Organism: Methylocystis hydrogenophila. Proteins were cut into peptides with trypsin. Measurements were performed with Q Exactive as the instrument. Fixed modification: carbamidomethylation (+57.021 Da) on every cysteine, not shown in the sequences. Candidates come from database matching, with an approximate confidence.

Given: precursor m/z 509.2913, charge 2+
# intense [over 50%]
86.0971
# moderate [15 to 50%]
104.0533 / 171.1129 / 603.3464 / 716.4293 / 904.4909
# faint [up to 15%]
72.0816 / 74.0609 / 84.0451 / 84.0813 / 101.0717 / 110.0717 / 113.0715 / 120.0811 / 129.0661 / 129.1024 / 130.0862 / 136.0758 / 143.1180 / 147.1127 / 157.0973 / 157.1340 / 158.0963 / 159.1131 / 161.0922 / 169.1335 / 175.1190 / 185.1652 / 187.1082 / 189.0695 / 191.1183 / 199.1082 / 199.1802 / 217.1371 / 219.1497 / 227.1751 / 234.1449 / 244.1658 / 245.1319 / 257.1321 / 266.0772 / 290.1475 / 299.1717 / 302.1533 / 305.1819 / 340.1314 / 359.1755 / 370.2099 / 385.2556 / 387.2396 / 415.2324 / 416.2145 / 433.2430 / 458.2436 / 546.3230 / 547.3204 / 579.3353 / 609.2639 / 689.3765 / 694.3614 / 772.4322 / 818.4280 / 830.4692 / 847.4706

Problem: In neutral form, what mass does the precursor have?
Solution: Mass (neutral) 1016.568 Da, computed as (m/z − 1.00728) × 2.

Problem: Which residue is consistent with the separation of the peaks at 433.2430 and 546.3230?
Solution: Subtraction gives 113.0800, which matches the residue mass of leucine or isoleucine (L/I) (113.0841).

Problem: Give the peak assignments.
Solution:
- imm. Q-NH3, 84.05
- imm. K-NH3, 84.08
- imm. L/I, 86.10
- imm. Q, 101.07
- imm. M, 104.05
- y1-H2O+, 129.10
- y1-NH3+, 130.09
- a2+, 143.12
- y1+, 147.11
- b2+, 171.11
- internal GM, 189.07
- internal ML-CO, 217.14
- y2+, 234.14
- internal ML, 245.13
- internal GIQ, 299.17
- b3+, 302.15
- y3+, 305.18
- internal GMLG, 359.18
- internal GIQA, 370.21
- y4-H2O+, 415.23
- y4-NH3+, 416.21
- y4+, 433.24
- y5+, 546.32
- y6+, 603.35
- y7+, 716.43
- y8+, 847.47
- y9+, 904.49

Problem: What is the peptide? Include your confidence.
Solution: IGMLGIQASK
Assignment confidence: 0.99

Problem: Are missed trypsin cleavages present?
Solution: Count: 0.